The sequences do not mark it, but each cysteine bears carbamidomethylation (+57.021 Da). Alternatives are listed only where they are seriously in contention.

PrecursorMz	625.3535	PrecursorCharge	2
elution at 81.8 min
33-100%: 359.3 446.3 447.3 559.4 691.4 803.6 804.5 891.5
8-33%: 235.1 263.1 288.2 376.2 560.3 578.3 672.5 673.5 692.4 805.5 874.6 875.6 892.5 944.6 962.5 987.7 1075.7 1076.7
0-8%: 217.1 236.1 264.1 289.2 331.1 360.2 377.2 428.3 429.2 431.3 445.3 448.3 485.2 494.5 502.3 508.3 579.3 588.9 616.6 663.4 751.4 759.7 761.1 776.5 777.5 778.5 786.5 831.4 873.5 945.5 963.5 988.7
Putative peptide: DFLAMILSAIR, probability 99%
Mods: none
Elemental formula: C57H96N14O15S
Theoretical neutral mass: 1248.6900 Da
Bond coverage: 9 of 10
Neutral mass: 1248.692 Da
Peak labels:
- a(2), 235.1
- b(2), 263.1
- y(2), 288.2
- y(3), 359.3
- y(3) isotope, 360.2
- b(3), 376.2
- b(3) isotope, 377.2
- y(4)-H2O, 428.3
- y(4), 446.3
- y(9)++, 494.5
- y(5), 559.4
- b(5), 578.3
- b(5) isotope, 579.3
- precursor-H2O++, 616.6
- y(6), 672.5
- y(6) isotope, 673.5
- b(6), 691.4
- b(6) isotope, 692.4
- a(7), 776.5
- y(7), 803.6
- b(7), 804.5
- b(7) isotope, 805.5
- b(8)-H2O, 873.5
- y(8), 874.6
- y(8) isotope, 875.6
- b(8), 891.5
- b(8) isotope, 892.5
- b(9)-H2O, 944.6
- b(9), 962.5
- b(9) isotope, 963.5
- y(9), 987.7
- y(9) isotope, 988.7
- b(10), 1075.7
- b(10) isotope, 1076.7

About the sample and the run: Source organism: Cutibacterium granulosum DSM 20700. Peptides were generated by digestion with trypsin. Fragment spectra were generated by CID and measured on Orbitrap Fusion Lumos. MS2 resolution: low (0.5 m/z tolerance).